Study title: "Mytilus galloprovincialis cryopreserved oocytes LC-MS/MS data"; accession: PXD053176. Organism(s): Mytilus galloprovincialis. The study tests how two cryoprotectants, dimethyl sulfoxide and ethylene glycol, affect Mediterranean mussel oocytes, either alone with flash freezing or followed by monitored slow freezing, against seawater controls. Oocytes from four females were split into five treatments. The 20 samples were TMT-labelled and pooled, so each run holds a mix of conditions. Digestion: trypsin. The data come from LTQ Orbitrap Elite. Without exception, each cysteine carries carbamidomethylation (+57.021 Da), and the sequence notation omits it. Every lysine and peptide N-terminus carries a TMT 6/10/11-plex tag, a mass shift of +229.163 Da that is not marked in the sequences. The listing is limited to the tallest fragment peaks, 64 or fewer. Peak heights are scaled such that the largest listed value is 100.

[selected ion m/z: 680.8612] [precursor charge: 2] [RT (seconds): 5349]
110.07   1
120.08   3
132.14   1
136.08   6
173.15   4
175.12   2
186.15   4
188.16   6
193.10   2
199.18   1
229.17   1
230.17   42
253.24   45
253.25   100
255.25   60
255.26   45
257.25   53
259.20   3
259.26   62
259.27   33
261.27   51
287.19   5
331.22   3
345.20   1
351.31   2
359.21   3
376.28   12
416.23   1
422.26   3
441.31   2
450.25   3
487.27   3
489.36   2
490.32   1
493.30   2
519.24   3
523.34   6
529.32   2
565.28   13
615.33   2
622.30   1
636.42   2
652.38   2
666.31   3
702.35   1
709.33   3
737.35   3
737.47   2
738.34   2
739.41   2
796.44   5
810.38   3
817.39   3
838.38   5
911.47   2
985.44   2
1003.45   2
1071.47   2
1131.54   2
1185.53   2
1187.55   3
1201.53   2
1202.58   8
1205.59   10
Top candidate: GYDGSEFK, probable, 90%
Chemical formula: C56[13C]8H95N11[15N]2O19
Calculated monoisotopic mass: 1359.7076 Da
Error: +0.2 ppm
Intensity explained: 18%
From protein: Large ribosomal subunit protein uL18 (MGAL_10B016514, A0A8B6GGN9)
Residues: 182-189
Species: Mytilus galloprovincialis
Neutral mass: 1359.708 Da
Specificity: one end was not made by the enzyme
Fragment annotation:
| m/z | ion |
|---|---|
| 120.08 | imm(F) |
| 136.08 | imm(Y) |
| 230.17 | intact tag |
| 259.20 | a(1)+ |
| 287.19 | b(1)+ |
| 376.28 | y(1)+ |
| 422.26 | a(2)+ |
| 450.25 | b(2)+ |
| 523.34 | y(2)+ |
| 565.28 | b(3)+ |
| 622.30 | b(4)+ |
| 652.38 | y(3)+ |
| 709.33 | b(5)+ |
| 739.41 | y(4)+ |
| 796.44 | y(5)+ |
| 810.38 | a(6)+ |
| 838.38 | b(6)+ |
| 911.47 | y(6)+ |
| 985.44 | b(7)+ |